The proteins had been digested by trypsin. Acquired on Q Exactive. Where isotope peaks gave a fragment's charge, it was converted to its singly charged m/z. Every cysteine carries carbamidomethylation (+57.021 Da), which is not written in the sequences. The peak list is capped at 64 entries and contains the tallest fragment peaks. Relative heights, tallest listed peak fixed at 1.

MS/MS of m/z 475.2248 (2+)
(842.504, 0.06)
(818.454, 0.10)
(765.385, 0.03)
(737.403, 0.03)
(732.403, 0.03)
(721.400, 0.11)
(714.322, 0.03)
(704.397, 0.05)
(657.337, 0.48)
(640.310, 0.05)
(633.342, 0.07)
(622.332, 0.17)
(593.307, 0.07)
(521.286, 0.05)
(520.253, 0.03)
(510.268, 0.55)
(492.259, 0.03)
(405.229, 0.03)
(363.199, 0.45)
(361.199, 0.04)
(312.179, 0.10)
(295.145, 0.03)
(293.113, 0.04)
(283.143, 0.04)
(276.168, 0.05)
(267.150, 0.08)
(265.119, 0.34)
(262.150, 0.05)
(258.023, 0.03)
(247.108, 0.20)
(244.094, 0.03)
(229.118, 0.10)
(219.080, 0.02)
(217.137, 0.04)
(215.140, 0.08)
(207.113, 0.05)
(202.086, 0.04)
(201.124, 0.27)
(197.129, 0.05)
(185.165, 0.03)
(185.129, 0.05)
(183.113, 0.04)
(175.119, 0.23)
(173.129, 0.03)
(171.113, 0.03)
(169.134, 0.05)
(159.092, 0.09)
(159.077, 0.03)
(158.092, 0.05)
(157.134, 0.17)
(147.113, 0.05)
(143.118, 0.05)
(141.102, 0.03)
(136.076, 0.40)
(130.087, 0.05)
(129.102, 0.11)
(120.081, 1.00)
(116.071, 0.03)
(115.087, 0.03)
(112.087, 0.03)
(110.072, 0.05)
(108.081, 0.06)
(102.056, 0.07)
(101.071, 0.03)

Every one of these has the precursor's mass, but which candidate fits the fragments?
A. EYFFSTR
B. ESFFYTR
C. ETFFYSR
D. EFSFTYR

It's A: EYFFSTR. A count of matched b and y ions gives 6 for A, 2 for B, 2 for C and 1 for D.

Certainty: high, 99%
Annotated peaks: 175.119 -> y1; 276.168 -> y2; 363.199 -> y3; 510.268 -> y4; 657.337 -> y5; 293.113 -> b2; 158.092 -> y1-NH3; 492.259 -> y4-H2O; 640.310 -> y5-NH3; 102.056 -> a1; 265.119 -> a2; 267.150 -> internal FF-CO; 295.145 -> internal FF; 112.087 -> immonium R-NH3; 120.081 -> immonium F; 136.076 -> immonium Y